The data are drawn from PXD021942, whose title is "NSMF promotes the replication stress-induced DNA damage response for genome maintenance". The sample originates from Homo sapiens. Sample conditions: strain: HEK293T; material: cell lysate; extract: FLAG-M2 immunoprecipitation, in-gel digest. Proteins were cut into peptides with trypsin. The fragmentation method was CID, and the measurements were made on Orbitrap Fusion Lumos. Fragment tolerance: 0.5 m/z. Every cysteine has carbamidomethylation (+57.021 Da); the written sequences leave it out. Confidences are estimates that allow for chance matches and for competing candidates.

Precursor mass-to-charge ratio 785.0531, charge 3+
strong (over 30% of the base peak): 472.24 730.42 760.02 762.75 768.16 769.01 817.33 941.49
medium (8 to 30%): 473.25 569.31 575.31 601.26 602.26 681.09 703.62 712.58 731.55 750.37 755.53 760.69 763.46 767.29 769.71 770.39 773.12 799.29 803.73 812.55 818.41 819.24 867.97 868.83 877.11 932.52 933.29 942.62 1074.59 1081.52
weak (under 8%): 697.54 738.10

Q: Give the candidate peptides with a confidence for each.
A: RLSLVSNGCYEGSLSEEPSIR (99%)

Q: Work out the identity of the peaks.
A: y4 472.24 | y5 601.26 | y6 730.42 | y7 817.33 | y10 1074.59 | b5 569.31 | b7 770.39 | b13(2+) 712.58 | b14(2+) 769.01 | b15(2+) 812.55 | b16(2+) 877.11 | b17(2+) 941.49 | b14-H2O(2+) 760.02 | b16-H2O(2+) 867.97 | b17-H2O(2+) 932.52 | y4 13C 473.25 | y6 13C 731.55 | y7 13C 818.41

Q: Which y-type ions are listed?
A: y4, y5, y6, y7 and y10.

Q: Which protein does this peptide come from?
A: NMDA receptor synaptonuclear signaling and neuronal migration factor (NSMF, Q6X4W1), residues 70 to 90.

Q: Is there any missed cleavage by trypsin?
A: Missed cleavages: 1; C-terminal to R1.

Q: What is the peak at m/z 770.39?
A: For m/z 770.39, the assignment is b7: the first 7 residues (RLSLVSN), charge 1+.